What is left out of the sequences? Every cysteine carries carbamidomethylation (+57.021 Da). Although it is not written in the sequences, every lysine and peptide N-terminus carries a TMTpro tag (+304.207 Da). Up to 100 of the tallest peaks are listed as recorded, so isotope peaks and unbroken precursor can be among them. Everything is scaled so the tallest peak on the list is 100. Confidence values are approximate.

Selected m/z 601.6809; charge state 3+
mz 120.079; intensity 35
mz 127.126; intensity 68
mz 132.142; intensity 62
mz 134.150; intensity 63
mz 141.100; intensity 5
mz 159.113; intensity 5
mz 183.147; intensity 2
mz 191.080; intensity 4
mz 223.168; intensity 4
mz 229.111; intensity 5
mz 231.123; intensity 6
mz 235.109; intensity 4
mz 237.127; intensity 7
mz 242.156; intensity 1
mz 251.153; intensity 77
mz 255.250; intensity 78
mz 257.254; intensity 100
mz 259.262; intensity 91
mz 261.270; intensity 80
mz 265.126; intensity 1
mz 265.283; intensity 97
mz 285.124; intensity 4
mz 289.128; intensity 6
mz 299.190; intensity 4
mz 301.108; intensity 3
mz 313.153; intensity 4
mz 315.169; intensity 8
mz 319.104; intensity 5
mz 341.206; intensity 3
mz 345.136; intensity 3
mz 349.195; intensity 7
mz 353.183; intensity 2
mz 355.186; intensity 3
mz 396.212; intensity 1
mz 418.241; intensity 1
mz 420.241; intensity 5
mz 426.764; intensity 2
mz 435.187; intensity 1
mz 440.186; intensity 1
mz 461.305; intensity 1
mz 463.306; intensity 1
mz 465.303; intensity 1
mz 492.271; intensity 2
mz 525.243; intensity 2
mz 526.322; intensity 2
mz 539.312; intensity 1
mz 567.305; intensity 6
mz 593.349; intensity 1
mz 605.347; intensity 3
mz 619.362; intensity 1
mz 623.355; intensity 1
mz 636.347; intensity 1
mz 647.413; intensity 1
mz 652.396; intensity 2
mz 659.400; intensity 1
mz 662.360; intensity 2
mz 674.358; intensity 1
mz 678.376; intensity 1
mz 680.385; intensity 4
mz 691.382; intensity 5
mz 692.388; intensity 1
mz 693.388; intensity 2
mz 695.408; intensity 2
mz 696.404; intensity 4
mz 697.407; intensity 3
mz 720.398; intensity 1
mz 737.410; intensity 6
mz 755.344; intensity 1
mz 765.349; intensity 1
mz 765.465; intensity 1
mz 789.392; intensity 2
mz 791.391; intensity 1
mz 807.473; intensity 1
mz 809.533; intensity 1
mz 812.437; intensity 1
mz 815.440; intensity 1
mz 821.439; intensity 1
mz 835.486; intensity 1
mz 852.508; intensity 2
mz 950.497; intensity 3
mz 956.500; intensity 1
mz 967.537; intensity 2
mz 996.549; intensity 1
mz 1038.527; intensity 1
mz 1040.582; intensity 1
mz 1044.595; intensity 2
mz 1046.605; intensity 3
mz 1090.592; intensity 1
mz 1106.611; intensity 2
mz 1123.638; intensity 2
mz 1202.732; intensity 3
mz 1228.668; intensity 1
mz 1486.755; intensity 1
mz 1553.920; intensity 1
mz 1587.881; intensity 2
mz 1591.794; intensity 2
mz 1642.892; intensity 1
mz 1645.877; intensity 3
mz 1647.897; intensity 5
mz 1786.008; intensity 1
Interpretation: DFIGVDSTGKR
Chance of being right: 0.90
Mods: only the fixed ones
Calculated mass: 1802.0183 Da
Precursor error: +1.4 ppm
Explained intensity: 28%
Bond coverage: 7 of 10
Neutral mass: 1802.021 Da
Assignments: 120.08 [immonium F] | 127.13 [reporter] | 132.14 [reporter] | 134.15 [reporter] | 418.24 [y_5-NH3^2] | 420.24 [b_1] | 426.76 [y_5^2] | 539.31 [a_2] | 567.31 [b_2] | 647.41 [y_3-NH3] | 652.40 [a_3] | 680.39 [b_3] | 737.41 [b_4] | 835.49 [y_5-NH3] | 852.51 [y_5] | 950.50 [y_6-NH3] | 967.54 [y_6] | 1038.53 [b_7] | 1106.61 [y_8-NH3] | 1123.64 [y_8]

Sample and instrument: Origin (species): Cricetulus griseus. Digest: trypsin. Spectrometer: timsTOF Pro.